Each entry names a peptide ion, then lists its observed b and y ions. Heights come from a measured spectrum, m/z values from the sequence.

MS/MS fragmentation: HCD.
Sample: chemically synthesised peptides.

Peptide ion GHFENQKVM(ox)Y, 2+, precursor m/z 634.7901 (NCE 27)
182.081 -> I=20 <y1>
195.088 -> I=999 <b2>
329.117 -> I=310 <y2>
342.156 -> I=300 <b3>
421.201 -> I=20 <b7^2>
428.185 -> I=70 <y3>
470.735 -> I=100 <b8^2>
471.199 -> I=90 <b4>
544.253 -> I=300 <b9^2>
556.280 -> I=110 <y4>
606.279 -> I=100 <y9^2>
684.339 -> I=50 <y5>
713.300 -> I=140 <b6>
798.381 -> I=150 <y6>
841.395 -> I=120 <b7>
927.424 -> I=200 <y7>
940.464 -> I=160 <b8>
1074.492 -> I=549 <y8>

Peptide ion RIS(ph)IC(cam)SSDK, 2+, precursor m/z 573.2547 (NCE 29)
147.113 -> I=999 <y1>
262.140 -> I=509 <y2>
270.192 -> I=440 <b2>
349.172 -> I=450 <y3>
436.204 -> I=340 <y4>
596.234 -> I=320 <y5>
709.319 -> I=529 <y6>
710.306 -> I=250 <b5>
876.317 -> I=230 <y7>
884.370 -> I=180 <b7>
999.397 -> I=709 <b8>

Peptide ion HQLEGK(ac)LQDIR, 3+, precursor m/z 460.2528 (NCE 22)
175.119 -> I=70 <y1>
266.148 -> I=80 <y4^2>
288.203 -> I=320 <y2>
322.690 -> I=220 <y5^2>
368.193 -> I=500 <b6^2>
379.209 -> I=50 <b3>
403.230 -> I=360 <y3>
407.743 -> I=60 <y6^2>
424.735 -> I=130 <b7^2>
436.253 -> I=30 <y7^2>
508.251 -> I=100 <b4>
531.289 -> I=999 <y4>
546.278 -> I=30 <b9^2>
565.273 -> I=80 <b5>
644.373 -> I=739 <y5>
735.378 -> I=799 <b6>
848.462 -> I=140 <b7>
871.500 -> I=30 <y7>

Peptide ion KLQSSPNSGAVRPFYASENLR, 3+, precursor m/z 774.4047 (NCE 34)
175.119 -> I=241 <y1>
242.186 -> I=110 <b2>
370.245 -> I=77 <b3>
402.246 -> I=121 <y3>
544.309 -> I=44 <b5>
618.321 -> I=77 <y5>
626.825 -> I=33 <y10^2>
689.358 -> I=55 <y6>
740.389 -> I=77 <y13^2>
783.905 -> I=143 <y14^2>
840.926 -> I=66 <y15^2>
852.421 -> I=33 <y7>
889.453 -> I=955 <y16^2>
899.458 -> I=33 <b9>
932.969 -> I=362 <y17^2>
976.485 -> I=999 <y18^2>
1017.506 -> I=44 <b19^2>
1040.514 -> I=966 <y19^2>
1096.542 -> I=296 <y9>
1097.056 -> I=604 <y20^2>

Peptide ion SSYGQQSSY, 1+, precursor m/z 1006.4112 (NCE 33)
175.071 -> I=255 <b2>
182.081 -> I=646 <y1>
269.113 -> I=744 <y2>
338.135 -> I=666 <b3>
356.145 -> I=294 <y3>
395.156 -> I=999 <b4>
484.204 -> I=529 <y4>
523.215 -> I=901 <b5>
612.262 -> I=59 <y5>
651.273 -> I=548 <b6>
669.284 -> I=39 <y6>
738.305 -> I=118 <b7>
825.337 -> I=20 <b8>
832.347 -> I=59 <y7>

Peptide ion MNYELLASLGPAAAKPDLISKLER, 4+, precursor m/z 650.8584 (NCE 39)
175.119 -> I=200 <y1>
246.091 -> I=460 <b2>
249.157 -> I=10 <y6^3>
304.162 -> I=30 <y2>
316.690 -> I=30 <y5^2>
373.232 -> I=10 <y6^2>
409.154 -> I=130 <b3>
417.246 -> I=100 <y3>
429.774 -> I=30 <y7^2>
471.280 -> I=10 <y13^3>
503.631 -> I=80 <y14^3>
522.638 -> I=50 <y15^3>
535.814 -> I=170 <y9^2>
538.197 -> I=70 <b4>
545.341 -> I=60 <y4>
599.861 -> I=110 <y10^2>
632.373 -> I=290 <y5>
635.380 -> I=50 <y11^2>
651.281 -> I=50 <b5>
670.898 -> I=90 <y12^2>
706.417 -> I=70 <y13^2>
745.457 -> I=90 <y6>
754.943 -> I=130 <y14^2>
783.454 -> I=230 <y15^2>
835.402 -> I=10 <b7>
839.996 -> I=40 <y16^2>
858.541 -> I=180 <y7>
883.512 -> I=70 <y17^2>
919.031 -> I=70 <y18^2>
922.434 -> I=10 <b8>
973.568 -> I=50 <y8>
975.573 -> I=30 <y19^2>
1070.620 -> I=999 <y9>
1198.715 -> I=130 <y10>
1269.753 -> I=120 <y11>
1340.790 -> I=50 <y12>
1411.827 -> I=30 <y13>
1508.880 -> I=20 <y14>
1565.901 -> I=20 <y15>

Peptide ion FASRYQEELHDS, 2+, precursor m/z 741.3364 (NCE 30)
219.113 -> I=70 <b2>
358.136 -> I=609 <y3>
462.246 -> I=50 <b4>
471.220 -> I=180 <y4>
506.230 -> I=90 <b8^2>
600.262 -> I=60 <y5>
631.302 -> I=450 <b10^2>
688.815 -> I=999 <b11^2>
729.305 -> I=40 <y6>
753.368 -> I=70 <b6>
882.410 -> I=140 <b7>
1011.453 -> I=599 <b8>
1124.537 -> I=989 <b9>

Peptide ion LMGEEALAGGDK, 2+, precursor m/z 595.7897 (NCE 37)
147.113 -> I=100 <y1>
245.132 -> I=190 <b2>
262.140 -> I=80 <y2>
302.153 -> I=100 <b3>
319.161 -> I=140 <y3>
376.183 -> I=679 <y4>
431.196 -> I=20 <b4>
447.220 -> I=689 <y5>
560.304 -> I=350 <y6>
631.341 -> I=350 <y7>
760.384 -> I=290 <y8>
889.426 -> I=100 <y9>
929.440 -> I=10 <b10>
946.448 -> I=999 <y10>
1077.488 -> I=200 <y11>

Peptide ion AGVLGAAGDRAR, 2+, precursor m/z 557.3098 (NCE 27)
129.066 -> I=30 <b2>
175.119 -> I=310 <y1>
228.134 -> I=539 <b3>
246.156 -> I=170 <y2>
341.218 -> I=70 <b4>
387.204 -> I=170 <y8^2>
402.257 -> I=999 <y3>
443.746 -> I=330 <y9^2>
493.281 -> I=70 <y10^2>
540.314 -> I=70 <b7>
574.306 -> I=160 <y5>
645.343 -> I=150 <y6>
712.362 -> I=450 <b9>
716.380 -> I=70 <y7>
773.401 -> I=360 <y8>
868.464 -> I=60 <b10>
886.485 -> I=80 <y9>
939.501 -> I=240 <b11>

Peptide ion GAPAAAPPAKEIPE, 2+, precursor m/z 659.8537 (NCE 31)
148.060 -> I=30 <y1>
226.119 -> I=110 <b3>
245.113 -> I=999 <y2>
297.156 -> I=80 <b4>
358.197 -> I=20 <y3>
368.193 -> I=160 <b5>
439.230 -> I=180 <b6>
440.742 -> I=30 <y8^2>
481.259 -> I=40 <b11^2>
536.283 -> I=50 <b7>
537.801 -> I=10 <b12^2>
547.298 -> I=20 <y11^2>
595.824 -> I=30 <y12^2>
615.335 -> I=10 <y5>
783.425 -> I=40 <y7>
832.468 -> I=10 <b10>
880.477 -> I=420 <y8>
951.515 -> I=40 <y9>
961.510 -> I=110 <b11>
1022.552 -> I=30 <y10>
1074.594 -> I=300 <b12>
1093.589 -> I=30 <y11>

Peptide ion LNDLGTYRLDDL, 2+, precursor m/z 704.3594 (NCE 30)
132.102 -> I=50 <y1>
228.134 -> I=300 <b2>
247.129 -> I=70 <y2>
343.161 -> I=859 <b3>
362.156 -> I=10 <y3>
456.245 -> I=30 <b4>
513.267 -> I=10 <b5>
614.314 -> I=10 <b6>
631.341 -> I=90 <y5>
638.812 -> I=20 <b11^2>
794.404 -> I=140 <y6>
895.452 -> I=170 <y7>
933.479 -> I=50 <b8>
952.473 -> I=999 <y8>
1046.563 -> I=20 <b9>
1065.557 -> I=260 <y9>
1161.590 -> I=40 <b10>
1180.584 -> I=370 <y10>
1276.617 -> I=40 <b11>
1294.627 -> I=120 <y11>